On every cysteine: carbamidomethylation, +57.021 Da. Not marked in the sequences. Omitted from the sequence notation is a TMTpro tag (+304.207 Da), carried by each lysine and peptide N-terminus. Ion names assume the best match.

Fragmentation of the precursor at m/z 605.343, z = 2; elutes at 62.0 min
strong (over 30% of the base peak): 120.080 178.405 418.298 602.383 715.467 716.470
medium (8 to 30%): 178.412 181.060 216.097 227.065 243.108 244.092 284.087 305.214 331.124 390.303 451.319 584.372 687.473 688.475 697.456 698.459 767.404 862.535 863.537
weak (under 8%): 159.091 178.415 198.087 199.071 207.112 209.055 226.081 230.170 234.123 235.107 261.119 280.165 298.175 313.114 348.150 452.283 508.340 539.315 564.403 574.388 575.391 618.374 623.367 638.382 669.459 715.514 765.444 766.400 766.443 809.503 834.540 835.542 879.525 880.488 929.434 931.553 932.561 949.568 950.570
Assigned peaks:
| m/z | ion |
|---|---|
| 261.119 | y2 +QN |
| 348.150 | y3 +S |
| 418.298 | b1 +L |
| 602.383 | b3 +PS |
| 715.467 | b4 +L |
| 862.535 | b5 +F |
| 949.568 | b6 +S |
| 243.108 | y2-H2O |
| 244.092 | y2-NH3 |
| 331.124 | y3-NH3 |
| 584.372 | b3-H2O |
| 697.456 | b4-H2O |
| 931.553 | b6-H2O |
| 390.303 | a1 |
| 574.388 | a3 |
| 687.473 | a4 |
| 834.540 | a5 |
| 198.087 | internal SQ-H2O |
| 207.112 | internal FS-CO |
| 216.097 | internal SQ |
| 235.107 | internal FS |
| 280.165 | internal PSL-H2O |
| 298.175 | internal PSL |
| 120.080 | imm. F |
| 305.214 | tag ion |
Match: LPSLFSQN (0.98)
Modifications: only the fixed ones; Monoisotopic mass: 1208.6726 Da; Explained intensity: 53%; Protein: A-kinase anchor protein 8-like (AKAP8L, Q9ULX6); Protein positions: 218-225; Taxon: Homo sapiens; Residues the ladder does not order: P2-S3, Q7-N8

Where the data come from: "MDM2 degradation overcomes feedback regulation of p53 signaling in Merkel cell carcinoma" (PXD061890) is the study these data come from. The sample was prepared from Homo sapiens. The sample was digested using trypsin. Precursors were fragmented using HCD; instrument: Orbitrap Fusion Lumos.